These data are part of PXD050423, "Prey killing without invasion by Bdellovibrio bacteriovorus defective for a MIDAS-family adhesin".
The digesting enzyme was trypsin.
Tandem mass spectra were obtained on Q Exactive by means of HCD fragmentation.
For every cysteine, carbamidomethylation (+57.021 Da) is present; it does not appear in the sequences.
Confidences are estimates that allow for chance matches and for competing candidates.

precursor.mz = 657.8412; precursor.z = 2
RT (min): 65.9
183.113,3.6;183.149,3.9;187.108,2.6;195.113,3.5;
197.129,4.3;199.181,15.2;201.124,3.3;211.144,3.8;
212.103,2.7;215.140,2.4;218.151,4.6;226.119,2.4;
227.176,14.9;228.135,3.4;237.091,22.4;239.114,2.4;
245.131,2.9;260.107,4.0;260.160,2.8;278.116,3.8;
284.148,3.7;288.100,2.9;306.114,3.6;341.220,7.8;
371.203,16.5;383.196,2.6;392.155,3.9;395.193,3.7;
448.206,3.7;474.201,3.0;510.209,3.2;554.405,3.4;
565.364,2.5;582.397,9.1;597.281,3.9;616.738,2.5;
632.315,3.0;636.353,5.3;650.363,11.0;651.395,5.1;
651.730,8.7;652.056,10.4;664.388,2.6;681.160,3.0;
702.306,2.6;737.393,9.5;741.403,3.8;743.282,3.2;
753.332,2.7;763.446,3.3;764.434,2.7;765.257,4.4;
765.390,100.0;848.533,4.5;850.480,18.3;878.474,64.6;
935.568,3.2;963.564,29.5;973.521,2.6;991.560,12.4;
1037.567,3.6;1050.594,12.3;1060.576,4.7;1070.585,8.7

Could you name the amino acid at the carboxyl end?
M (methionine).

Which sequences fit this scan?
DVRPPAELISSM - 0.99

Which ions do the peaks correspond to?
183.113 [internal IS-H2O], 187.108 [a2], 195.113 [internal PP], 199.181 [internal LI-CO], 201.124 [internal IS], 227.176 [internal LI], 237.091 [y2], 306.114 [y3-H2O], 371.203 [b3], 383.196 [b7++], 395.193 [internal PPAE], 636.353 [b6], 737.393 [a7], 765.390 [b7], 850.480 [a8], 878.474 [b8], 963.564 [a9], 991.560 [b9], 1060.576 [b10-H2O]

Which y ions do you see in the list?
y2.

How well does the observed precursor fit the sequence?
By calculation the m/z is 657.8397, which means an error of +2.2 ppm.

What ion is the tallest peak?
The peak at m/z 765.390 is the ion b7, which here means the first 7 residues (DVRPPAE), charge 1+.

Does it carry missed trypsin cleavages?
Zero missed sites.